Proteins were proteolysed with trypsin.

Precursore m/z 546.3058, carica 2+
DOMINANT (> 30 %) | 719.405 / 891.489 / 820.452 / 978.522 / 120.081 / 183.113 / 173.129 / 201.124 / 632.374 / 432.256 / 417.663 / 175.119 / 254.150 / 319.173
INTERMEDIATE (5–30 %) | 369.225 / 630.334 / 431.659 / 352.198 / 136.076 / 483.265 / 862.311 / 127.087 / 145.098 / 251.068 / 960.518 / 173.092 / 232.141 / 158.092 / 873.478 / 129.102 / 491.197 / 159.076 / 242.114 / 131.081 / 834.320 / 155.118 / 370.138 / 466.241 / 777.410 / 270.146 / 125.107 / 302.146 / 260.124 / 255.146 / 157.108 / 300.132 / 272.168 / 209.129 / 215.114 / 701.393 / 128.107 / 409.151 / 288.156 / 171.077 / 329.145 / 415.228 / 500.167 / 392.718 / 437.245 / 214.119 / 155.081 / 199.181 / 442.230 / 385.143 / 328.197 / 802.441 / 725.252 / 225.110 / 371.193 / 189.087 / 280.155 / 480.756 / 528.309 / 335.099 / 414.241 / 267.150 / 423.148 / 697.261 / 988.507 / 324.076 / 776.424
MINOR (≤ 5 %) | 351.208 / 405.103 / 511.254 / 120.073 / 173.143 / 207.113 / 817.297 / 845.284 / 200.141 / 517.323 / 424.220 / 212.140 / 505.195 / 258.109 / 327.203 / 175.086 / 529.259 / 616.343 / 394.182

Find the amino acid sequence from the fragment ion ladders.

Converting the precursor at m/z 546.3058 (2+) to neutral mass gives 1090.597 Da.

Stepping through the y ions from the C-terminus, beginning from water plus a proton (19.018):
y1 175.119: +156.101 = R
y2 232.141: +57.022 = G
y3 319.173: +87.032 = S
y4 432.256: +113.083 = L/I
y6 632.374: +200.118 = tentatively L/I + S, or T + V, order unknown
y7 719.405: +87.031 = S
y8 820.452: +101.047 = T
y9 891.489: +71.037 = A
y10 978.522: +87.033 = S
Gap between the last y ion and the whole peptide (MH+): 113.08 = L/I

Sequence with mass gaps: LSATS(200.118 Da)LSGR. I and L are not distinguished.

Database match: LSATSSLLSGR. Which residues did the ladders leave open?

200.118: SL, 200.116 by calculation
Whole peptide: calculated 1090.598 Da, measured 1090.597.

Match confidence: very strong
Peaks accounted for:
SA-28 internal: 131.081
AT-28 internal: 145.098
AT-18 internal: 155.081
y1-18: 157.108
y1-17: 158.092
SA internal: 159.076
TS-18 internal: 171.077
AT internal: 173.092
a2: 173.129
y1: 175.119
b2-18: 183.113
TS internal: 189.087
b2: 201.124
y2-17: 215.114
y2: 232.141
SAT-18 internal: 242.114
b3-18: 254.150
SAT internal: 260.124
SSL-18 internal: 270.146
SSL internal: 288.156
y3-17: 302.146
y3: 319.173
y4-17: 415.228
y4: 432.256
y9-18^2+: 437.245
b5-18: 442.230
y10-18^2+: 480.756
y5-17: 528.309
b6-18: 529.259
y6: 632.374
y7-18: 701.393
y7: 719.405
y8-18: 802.441
y8: 820.452
y9-18: 873.478
y9: 891.489
y10-18: 960.518
y10: 978.522